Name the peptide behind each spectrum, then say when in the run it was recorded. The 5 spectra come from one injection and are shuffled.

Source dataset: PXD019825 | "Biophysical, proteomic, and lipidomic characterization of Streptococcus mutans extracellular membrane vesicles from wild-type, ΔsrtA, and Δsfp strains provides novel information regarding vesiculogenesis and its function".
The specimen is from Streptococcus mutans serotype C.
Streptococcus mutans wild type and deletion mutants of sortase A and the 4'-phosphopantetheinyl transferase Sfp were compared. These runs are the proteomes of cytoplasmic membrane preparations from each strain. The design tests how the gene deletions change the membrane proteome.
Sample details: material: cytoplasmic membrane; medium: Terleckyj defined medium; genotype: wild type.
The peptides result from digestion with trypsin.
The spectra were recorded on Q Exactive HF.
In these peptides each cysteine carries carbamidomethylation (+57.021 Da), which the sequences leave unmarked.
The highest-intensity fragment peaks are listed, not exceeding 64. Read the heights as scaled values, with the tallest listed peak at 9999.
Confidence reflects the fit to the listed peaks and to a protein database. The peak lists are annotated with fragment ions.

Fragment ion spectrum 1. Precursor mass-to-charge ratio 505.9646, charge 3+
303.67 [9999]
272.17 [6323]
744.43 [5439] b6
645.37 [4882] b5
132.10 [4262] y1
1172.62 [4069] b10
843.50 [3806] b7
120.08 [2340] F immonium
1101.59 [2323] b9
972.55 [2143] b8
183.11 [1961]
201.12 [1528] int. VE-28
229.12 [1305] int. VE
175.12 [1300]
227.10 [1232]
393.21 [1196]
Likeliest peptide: FRLVEVVEEAVII (0.99)
RT: 128.0 min

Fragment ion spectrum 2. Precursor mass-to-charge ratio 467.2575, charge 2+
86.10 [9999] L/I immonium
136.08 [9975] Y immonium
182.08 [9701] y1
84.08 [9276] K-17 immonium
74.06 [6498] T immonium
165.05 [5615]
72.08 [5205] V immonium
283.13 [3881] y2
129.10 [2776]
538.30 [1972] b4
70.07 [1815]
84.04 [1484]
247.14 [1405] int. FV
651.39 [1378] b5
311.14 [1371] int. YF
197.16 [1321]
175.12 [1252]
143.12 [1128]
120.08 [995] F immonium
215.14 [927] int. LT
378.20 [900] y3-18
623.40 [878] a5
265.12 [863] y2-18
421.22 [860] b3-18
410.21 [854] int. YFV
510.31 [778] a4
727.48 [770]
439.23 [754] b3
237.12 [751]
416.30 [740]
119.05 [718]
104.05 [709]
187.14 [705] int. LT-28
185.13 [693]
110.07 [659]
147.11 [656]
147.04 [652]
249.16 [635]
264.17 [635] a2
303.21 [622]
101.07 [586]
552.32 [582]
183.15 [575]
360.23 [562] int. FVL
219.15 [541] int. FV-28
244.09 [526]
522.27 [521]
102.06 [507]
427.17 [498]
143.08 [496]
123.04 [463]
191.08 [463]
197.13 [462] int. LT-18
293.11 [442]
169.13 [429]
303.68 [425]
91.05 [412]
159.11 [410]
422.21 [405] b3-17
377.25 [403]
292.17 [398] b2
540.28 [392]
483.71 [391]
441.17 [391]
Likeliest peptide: KYFVLTY (0.98)
RT: 66.5 min

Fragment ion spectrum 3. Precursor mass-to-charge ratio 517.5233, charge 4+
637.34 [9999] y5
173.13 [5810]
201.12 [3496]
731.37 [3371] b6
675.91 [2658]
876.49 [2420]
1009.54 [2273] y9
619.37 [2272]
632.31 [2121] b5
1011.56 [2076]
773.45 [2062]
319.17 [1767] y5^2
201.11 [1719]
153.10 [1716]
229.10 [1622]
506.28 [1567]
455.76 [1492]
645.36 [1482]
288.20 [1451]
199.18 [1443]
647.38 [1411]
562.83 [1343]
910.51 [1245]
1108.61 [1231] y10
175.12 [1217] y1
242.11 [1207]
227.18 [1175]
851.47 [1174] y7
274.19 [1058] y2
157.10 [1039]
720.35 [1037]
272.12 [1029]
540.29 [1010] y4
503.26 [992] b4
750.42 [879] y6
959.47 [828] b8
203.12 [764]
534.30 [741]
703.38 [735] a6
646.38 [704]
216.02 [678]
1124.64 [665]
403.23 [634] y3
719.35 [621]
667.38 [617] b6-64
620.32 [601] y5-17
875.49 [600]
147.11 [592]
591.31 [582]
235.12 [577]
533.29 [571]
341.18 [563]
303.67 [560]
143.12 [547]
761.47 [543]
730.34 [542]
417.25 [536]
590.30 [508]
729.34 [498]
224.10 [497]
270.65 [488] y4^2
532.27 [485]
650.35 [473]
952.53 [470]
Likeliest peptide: KNM(ox)IEVPMVGTTIPHEVR (0.99)
Another precursor seems to contribute: SIILITHKLDEIR [z=3] - 201.12 (b2), 288.20 (y2), 417.25 (y3), 532.27 (y4), 645.36 (y5), 773.45 (y6), 910.51 (y7), 1011.56 (y8), 1124.64 (y9)
RT: 56.5 min

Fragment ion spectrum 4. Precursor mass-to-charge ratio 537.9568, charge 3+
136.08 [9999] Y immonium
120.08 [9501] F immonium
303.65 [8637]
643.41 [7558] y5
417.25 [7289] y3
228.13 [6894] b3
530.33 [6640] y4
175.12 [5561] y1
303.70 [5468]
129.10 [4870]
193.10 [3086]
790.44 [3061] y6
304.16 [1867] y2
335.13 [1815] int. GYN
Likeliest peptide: GGILGYNFM(ox)LLLER (0.99)
RT: 117.4 min

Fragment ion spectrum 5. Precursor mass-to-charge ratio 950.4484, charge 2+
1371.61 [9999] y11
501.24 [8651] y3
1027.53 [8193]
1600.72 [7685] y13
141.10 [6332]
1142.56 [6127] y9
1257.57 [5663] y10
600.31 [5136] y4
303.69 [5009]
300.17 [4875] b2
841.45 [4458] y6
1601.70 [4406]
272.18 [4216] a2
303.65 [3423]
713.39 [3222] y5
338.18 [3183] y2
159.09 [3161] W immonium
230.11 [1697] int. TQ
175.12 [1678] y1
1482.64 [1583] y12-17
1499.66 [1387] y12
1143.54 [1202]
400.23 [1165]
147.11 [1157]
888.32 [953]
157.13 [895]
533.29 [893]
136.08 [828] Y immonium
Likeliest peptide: LWTQNDDGEQIVYYR (0.99)
RT: 73.4 min